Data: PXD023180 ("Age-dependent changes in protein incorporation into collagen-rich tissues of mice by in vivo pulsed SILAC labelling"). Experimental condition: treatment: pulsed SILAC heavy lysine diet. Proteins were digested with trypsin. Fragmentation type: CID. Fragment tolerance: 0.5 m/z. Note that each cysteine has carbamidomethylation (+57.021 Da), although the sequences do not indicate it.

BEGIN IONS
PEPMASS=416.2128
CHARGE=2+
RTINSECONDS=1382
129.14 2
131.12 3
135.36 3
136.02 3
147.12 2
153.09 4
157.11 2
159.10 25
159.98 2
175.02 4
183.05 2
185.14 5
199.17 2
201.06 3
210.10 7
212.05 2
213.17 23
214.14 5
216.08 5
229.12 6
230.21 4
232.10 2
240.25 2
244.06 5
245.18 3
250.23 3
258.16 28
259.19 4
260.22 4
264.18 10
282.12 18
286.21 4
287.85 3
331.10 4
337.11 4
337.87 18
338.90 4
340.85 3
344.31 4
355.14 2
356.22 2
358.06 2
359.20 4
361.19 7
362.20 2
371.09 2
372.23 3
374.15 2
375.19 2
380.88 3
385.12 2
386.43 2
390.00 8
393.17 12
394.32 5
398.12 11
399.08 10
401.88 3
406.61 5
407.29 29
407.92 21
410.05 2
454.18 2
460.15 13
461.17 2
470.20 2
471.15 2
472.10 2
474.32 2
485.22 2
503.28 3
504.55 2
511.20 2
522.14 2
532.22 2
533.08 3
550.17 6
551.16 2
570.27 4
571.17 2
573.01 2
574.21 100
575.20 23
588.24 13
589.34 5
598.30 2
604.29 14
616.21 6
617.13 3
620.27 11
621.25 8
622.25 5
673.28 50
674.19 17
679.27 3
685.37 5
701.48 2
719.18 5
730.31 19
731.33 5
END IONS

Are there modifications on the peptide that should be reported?
Reportable modification: yes; a heavy SILAC label on K7.

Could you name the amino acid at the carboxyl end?
Lysine, K.

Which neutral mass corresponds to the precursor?
M = (m/z − 1.00728) × 2 = 830.411 Da.

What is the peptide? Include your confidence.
{"TGVYEEK[Label:13C(6)]": "almost certain, 98%"}

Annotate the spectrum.
ion	m/z
y1+	153.09
y2+	282.12
y4+	574.21
y5+	673.28
y6+	730.31
b2+	159.10
b3+	258.16
b5+	550.17
b6+	679.27
y2-H2O+	264.18
b5-H2O+	532.22
a2+	131.12
y3-H2O+ or a4+	393.17
parent-H2O++	407.29
b5+ iso1	551.16
y4+ iso1	575.20
y5+ iso1	674.19
y6+ iso1	731.33

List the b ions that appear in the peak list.
b2, b3, b5 and b6.

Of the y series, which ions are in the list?
y1, y2, y4, y5 and y6.

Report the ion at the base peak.
m/z 574.21 is due to y4+, that is, the last 4 residues (YEEK), charge 1+.